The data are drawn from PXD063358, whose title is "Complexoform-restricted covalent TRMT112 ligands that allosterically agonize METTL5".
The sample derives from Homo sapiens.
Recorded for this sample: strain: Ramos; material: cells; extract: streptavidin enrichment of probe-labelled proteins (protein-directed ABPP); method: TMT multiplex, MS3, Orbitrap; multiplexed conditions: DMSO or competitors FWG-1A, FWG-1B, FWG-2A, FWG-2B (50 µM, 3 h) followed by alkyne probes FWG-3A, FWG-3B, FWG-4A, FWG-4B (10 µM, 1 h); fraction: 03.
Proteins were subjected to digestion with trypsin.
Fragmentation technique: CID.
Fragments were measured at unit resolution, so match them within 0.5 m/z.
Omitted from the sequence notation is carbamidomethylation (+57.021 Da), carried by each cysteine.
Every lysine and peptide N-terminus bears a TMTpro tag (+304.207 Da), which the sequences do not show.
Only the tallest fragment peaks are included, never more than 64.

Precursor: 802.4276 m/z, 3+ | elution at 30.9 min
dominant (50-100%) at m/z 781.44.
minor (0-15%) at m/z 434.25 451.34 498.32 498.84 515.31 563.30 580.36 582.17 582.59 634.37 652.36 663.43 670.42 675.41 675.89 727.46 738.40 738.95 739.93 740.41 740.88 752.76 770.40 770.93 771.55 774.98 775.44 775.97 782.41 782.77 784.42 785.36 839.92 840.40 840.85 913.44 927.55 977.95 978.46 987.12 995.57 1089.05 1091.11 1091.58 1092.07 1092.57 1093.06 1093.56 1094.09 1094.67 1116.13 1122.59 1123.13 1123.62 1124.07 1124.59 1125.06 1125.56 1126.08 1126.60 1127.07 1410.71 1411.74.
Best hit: EEKPAGEEAEM(+15.99)EK
Assignment confidence: 90%
Modifications: oxidation on M11
Chemical formula: C84[13C]21H172N18[15N]6O36S
Monoisotopic mass: 2404.2613 Da
Explained intensity: 10%
Source protein: CapZ-interacting protein (RCSD1, Q6JBY9)
Position in protein: 301-313
Protein's organism: Homo sapiens
Observed mass: 2404.261 Da
Residues whose order the peaks leave open: E1-K3, A5-E7, M11-E12
Assigned peaks:
m/z 451.34: y1 +K
m/z 498.32: b3++ +EEK
m/z 1092.57: b4 +P
m/z 675.41: b7++ +AGE
m/z 739.93: b8++ +E
m/z 775.44: b9++ +A
m/z 839.92: b10++ +E